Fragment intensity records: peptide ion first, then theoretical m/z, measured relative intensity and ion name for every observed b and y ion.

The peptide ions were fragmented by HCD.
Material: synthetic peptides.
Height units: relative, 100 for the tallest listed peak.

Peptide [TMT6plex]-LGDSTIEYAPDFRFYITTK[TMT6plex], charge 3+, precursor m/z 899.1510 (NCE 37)
```text
MZ 343.254 abundance 32 ann b1
MZ 376.276 abundance 37 ann y1
MZ 400.276 abundance 13 ann b2
MZ 477.323 abundance 27 ann y2
MZ 515.303 abundance 93 ann b3
MZ 578.371 abundance 51 ann y3
MZ 602.335 abundance 18 ann b4
MZ 652.882 abundance 100 ann y8^2
MZ 691.455 abundance 25 ann y4
MZ 703.382 abundance 53 ann b5
MZ 758.922 abundance 6 ann y10^2
MZ 794.440 abundance 3 ann y11^2
MZ 816.466 abundance 34 ann b6
MZ 847.933 abundance 3 ann b13^2
MZ 854.518 abundance 21 ann y5
MZ 875.972 abundance 9 ann y12^2
MZ 940.493 abundance 5 ann y13^2
MZ 945.509 abundance 72 ann b7
MZ 997.035 abundance 2 ann y14^2
MZ 1001.587 abundance 19 ann y6
MZ 1091.075 abundance 7 ann y16^2
MZ 1108.572 abundance 32 ann b8
MZ 1160.589 abundance 2 ann b18^2
MZ 1177.099 abundance 3 ann y18^2
MZ 1179.609 abundance 25 ann b9
MZ 1304.756 abundance 14 ann y8
MZ 1391.689 abundance 12 ann b11
MZ 1516.836 abundance 7 ann y10
MZ 1587.873 abundance 3 ann y11
MZ 1750.937 abundance 3 ann y12
MZ 1879.979 abundance 2 ann y13
```

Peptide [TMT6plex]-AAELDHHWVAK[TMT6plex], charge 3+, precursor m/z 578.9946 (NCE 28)
```text
MZ 376.276 abundance 47 ann y1
MZ 433.732 abundance 19 ann b6^2
MZ 435.263 abundance 55 ann y5^2
MZ 447.313 abundance 65 ann y2
MZ 502.262 abundance 86 ann b7^2
MZ 503.793 abundance 73 ann y6^2
MZ 546.381 abundance 92 ann y3
MZ 595.301 abundance 45 ann b8^2
MZ 644.835 abundance 30 ann b9^2
MZ 729.398 abundance 92 ann b5
MZ 732.461 abundance 100 ann y4
MZ 866.457 abundance 68 ann b6
```

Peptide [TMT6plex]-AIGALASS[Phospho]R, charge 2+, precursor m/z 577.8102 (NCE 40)
```text
MZ 175.119 abundance 32 ann y1
MZ 301.207 abundance 65 ann b1
MZ 371.168 abundance 3 ann y7^2
MZ 414.291 abundance 28 ann b2
MZ 471.313 abundance 23 ann b3
MZ 542.350 abundance 100 ann b4
MZ 655.434 abundance 83 ann b5
MZ 726.471 abundance 52 ann b6
MZ 813.503 abundance 3 ann b7
```

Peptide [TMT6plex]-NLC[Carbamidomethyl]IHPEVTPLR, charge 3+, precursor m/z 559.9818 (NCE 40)
```text
MZ 175.119 abundance 27 ann y1
MZ 288.203 abundance 1 ann y2
MZ 344.213 abundance 24 ann b1
MZ 385.256 abundance 13 ann y3
MZ 406.237 abundance 4 ann y7^2
MZ 434.239 abundance 7 ann b5^2
MZ 457.297 abundance 35 ann b2
MZ 486.303 abundance 11 ann y4
MZ 547.287 abundance 8 ann b7^2
MZ 585.372 abundance 30 ann y5
MZ 596.821 abundance 2 ann b8^2
MZ 617.328 abundance 100 ann b3
MZ 647.345 abundance 1 ann b9^2
MZ 714.414 abundance 24 ann y6
MZ 730.412 abundance 29 ann b4
MZ 811.467 abundance 57 ann y7
MZ 867.471 abundance 6 ann b5
MZ 948.526 abundance 4 ann y8
MZ 1061.610 abundance 1 ann y9
```

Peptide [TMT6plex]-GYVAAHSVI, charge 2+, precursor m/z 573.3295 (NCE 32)
```text
MZ 132.102 abundance 2 ann y1
MZ 231.170 abundance 2 ann y2
MZ 414.732 abundance 68 ann b6^2
MZ 455.261 abundance 6 ann y4
MZ 458.248 abundance 100 ann b7^2
MZ 507.782 abundance 13 ann b8^2
MZ 549.323 abundance 6 ann b3
MZ 620.361 abundance 21 ann b4
MZ 691.398 abundance 80 ann b5
MZ 828.457 abundance 6 ann b6
MZ 915.489 abundance 3 ann b7
```

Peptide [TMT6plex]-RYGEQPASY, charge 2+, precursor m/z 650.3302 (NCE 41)
```text
MZ 182.081 abundance 54 ann y1
MZ 269.113 abundance 33 ann y2
MZ 340.150 abundance 4 ann y3
MZ 368.203 abundance 84 ann b4^2
MZ 386.271 abundance 18 ann b1
MZ 432.232 abundance 92 ann b5^2
MZ 437.203 abundance 10 ann y4
MZ 480.759 abundance 85 ann b6^2
MZ 516.277 abundance 27 ann b7^2
MZ 549.335 abundance 3 ann b2
MZ 559.793 abundance 5 ann b8^2
MZ 606.356 abundance 11 ann b3
MZ 735.399 abundance 100 ann b4
MZ 863.457 abundance 65 ann b5
MZ 960.510 abundance 7 ann b6
MZ 1031.547 abundance 5 ann b7
```

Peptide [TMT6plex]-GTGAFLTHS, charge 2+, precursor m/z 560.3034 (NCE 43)
```text
MZ 243.109 abundance 37 ann y2
MZ 287.192 abundance 7 ann b1
MZ 344.156 abundance 6 ann y3
MZ 388.239 abundance 9 ann b2
MZ 445.261 abundance 25 ann b3
MZ 516.298 abundance 100 ann b4
MZ 663.366 abundance 87 ann b5
MZ 776.450 abundance 24 ann b6
MZ 877.498 abundance 5 ann b7
```

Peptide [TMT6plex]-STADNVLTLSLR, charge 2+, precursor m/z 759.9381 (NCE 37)
```text
MZ 175.119 abundance 72 ann y1
MZ 288.203 abundance 10 ann y2
MZ 317.202 abundance 31 ann b1
MZ 375.235 abundance 13 ann y3
MZ 418.250 abundance 20 ann b2
MZ 488.319 abundance 11 ann y4
MZ 489.287 abundance 17 ann b3
MZ 589.367 abundance 16 ann y5
MZ 604.314 abundance 93 ann b4
MZ 702.451 abundance 18 ann y6
MZ 718.357 abundance 94 ann b5
MZ 801.519 abundance 11 ann y7
MZ 817.425 abundance 88 ann b6
MZ 915.562 abundance 100 ann y8
MZ 930.509 abundance 39 ann b7
MZ 1030.589 abundance 17 ann y9
MZ 1031.557 abundance 29 ann b8
MZ 1101.626 abundance 21 ann y10
MZ 1144.641 abundance 6 ann b9
MZ 1202.674 abundance 28 ann y11
MZ 1231.673 abundance 7 ann b10
MZ 1344.757 abundance 15 ann b11
```

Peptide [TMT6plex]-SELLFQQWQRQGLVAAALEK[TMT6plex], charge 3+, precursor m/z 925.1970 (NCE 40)
```text
MZ 317.202 abundance 26 ann b1
MZ 376.276 abundance 100 ann y1
MZ 446.245 abundance 72 ann b2
MZ 505.318 abundance 38 ann y2
MZ 559.329 abundance 65 ann b3
MZ 618.402 abundance 23 ann y3
MZ 672.413 abundance 76 ann b4
MZ 689.440 abundance 23 ann y4
MZ 760.477 abundance 27 ann y5
MZ 819.481 abundance 44 ann b5
MZ 831.514 abundance 26 ann y6
MZ 837.452 abundance 8 ann b11^2
MZ 865.962 abundance 15 ann b12^2
MZ 922.504 abundance 21 ann b13^2
MZ 930.582 abundance 21 ann y7
MZ 947.540 abundance 29 ann b6
MZ 972.039 abundance 21 ann b14^2
MZ 978.055 abundance 6 ann y15^2
MZ 1007.557 abundance 24 ann b15^2
MZ 1043.076 abundance 22 ann b16^2
MZ 1051.589 abundance 6 ann y16^2
MZ 1075.599 abundance 32 ann b7
MZ 1078.594 abundance 12 ann b17^2
MZ 1100.688 abundance 8 ann y9
MZ 1108.131 abundance 8 ann y17^2
MZ 1164.673 abundance 10 ann y18^2
MZ 1228.746 abundance 9 ann y10
MZ 1261.678 abundance 8 ann b8
```

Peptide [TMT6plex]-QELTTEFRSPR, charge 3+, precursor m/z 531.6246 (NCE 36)
```text
MZ 120.081 abundance 13 ann immonium F
MZ 175.119 abundance 37 ann y1
MZ 258.156 abundance 2 ann y4^2
MZ 272.172 abundance 12 ann y2
MZ 331.690 abundance 100 ann y5^2
MZ 358.229 abundance 17 ann b1
MZ 359.204 abundance 19 ann y3
MZ 396.212 abundance 2 ann y6^2
MZ 446.735 abundance 3 ann y7^2
MZ 487.271 abundance 64 ann b2
MZ 497.259 abundance 5 ann y8^2
MZ 515.305 abundance 3 ann y4
MZ 553.801 abundance 21 ann y9^2
MZ 600.355 abundance 38 ann b3
MZ 617.835 abundance 9 ann b8^2
MZ 618.323 abundance 19 ann y10^2
MZ 661.351 abundance 17 ann b9^2
MZ 662.373 abundance 7 ann y5
MZ 701.403 abundance 19 ann b4
MZ 709.878 abundance 14 ann b10^2
MZ 802.451 abundance 12 ann b5
MZ 892.464 abundance 4 ann y7
MZ 931.493 abundance 25 ann b6
MZ 993.511 abundance 3 ann y8
MZ 1078.562 abundance 2 ann b7
MZ 1235.638 abundance 2 ann y10
```

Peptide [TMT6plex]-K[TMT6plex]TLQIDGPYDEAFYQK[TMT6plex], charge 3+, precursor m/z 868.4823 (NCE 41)
```text
MZ 294.218 abundance 8 ann b1^2
MZ 344.742 abundance 28 ann b2^2
MZ 376.276 abundance 66 ann y1
MZ 401.284 abundance 48 ann b3^2
MZ 465.313 abundance 100 ann b4^2
MZ 504.334 abundance 51 ann y2
MZ 521.855 abundance 16 ann b5^2
MZ 579.368 abundance 96 ann b6^2
MZ 587.428 abundance 25 ann b1
MZ 607.879 abundance 37 ann b7^2
MZ 656.405 abundance 6 ann b8^2
MZ 667.398 abundance 47 ann y3
MZ 688.476 abundance 17 ann b2
MZ 737.937 abundance 4 ann b9^2
MZ 795.451 abundance 22 ann b10^2
MZ 801.560 abundance 15 ann b3
MZ 814.466 abundance 24 ann y4
MZ 859.972 abundance 6 ann b11^2
MZ 885.503 abundance 14 ann y5
MZ 895.490 abundance 2 ann b12^2
MZ 929.618 abundance 27 ann b4
MZ 1042.703 abundance 5 ann b5
MZ 1129.573 abundance 6 ann y7
MZ 1157.729 abundance 16 ann b6
MZ 1214.751 abundance 6 ann b7
MZ 1292.636 abundance 2 ann y8
MZ 1389.689 abundance 1 ann y9
MZ 1446.710 abundance 2 ann y10
```

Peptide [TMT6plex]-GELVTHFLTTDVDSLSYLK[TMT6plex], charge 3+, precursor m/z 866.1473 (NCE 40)
```text
MZ 287.192 abundance 2 ann b1
MZ 376.276 abundance 57 ann y1
MZ 416.234 abundance 18 ann b2
MZ 433.750 abundance 64 ann b6^2
MZ 489.360 abundance 30 ann y2
MZ 507.285 abundance 25 ann b7^2
MZ 529.318 abundance 34 ann b3
MZ 563.827 abundance 10 ann b8^2
MZ 614.350 abundance 2 ann b9^2
MZ 628.387 abundance 52 ann b4
MZ 652.423 abundance 17 ann y3
MZ 722.388 abundance 12 ann b11^2
MZ 729.434 abundance 100 ann b5
MZ 739.455 abundance 30 ann y4
MZ 829.435 abundance 2 ann b13^2
MZ 852.539 abundance 6 ann y5
MZ 866.493 abundance 60 ann b6
MZ 939.571 abundance 13 ann y6
MZ 1013.562 abundance 5 ann b7
MZ 1054.598 abundance 12 ann y7
MZ 1126.646 abundance 2 ann b8
MZ 1153.667 abundance 5 ann y8
MZ 1268.694 abundance 3 ann y9
MZ 1369.741 abundance 4 ann y10
MZ 1470.789 abundance 3 ann y11
```

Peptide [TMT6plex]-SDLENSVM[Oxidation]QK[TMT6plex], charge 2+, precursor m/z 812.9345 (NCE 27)
```text
MZ 317.202 abundance 18 ann b1
MZ 376.276 abundance 33 ann y1
MZ 432.229 abundance 100 ann b2
MZ 504.334 abundance 23 ann y2
MZ 545.313 abundance 24 ann b3
MZ 651.370 abundance 22 ann y3
MZ 674.356 abundance 41 ann b4
MZ 750.438 abundance 9 ann y4
MZ 788.399 abundance 24 ann b5
MZ 837.470 abundance 14 ann y5
MZ 875.431 abundance 16 ann b6
MZ 951.513 abundance 25 ann y6
MZ 974.499 abundance 18 ann b7
MZ 1121.535 abundance 8 ann b8
MZ 1193.640 abundance 24 ann y8
MZ 1249.593 abundance 7 ann b9
MZ 1308.667 abundance 5 ann y9
```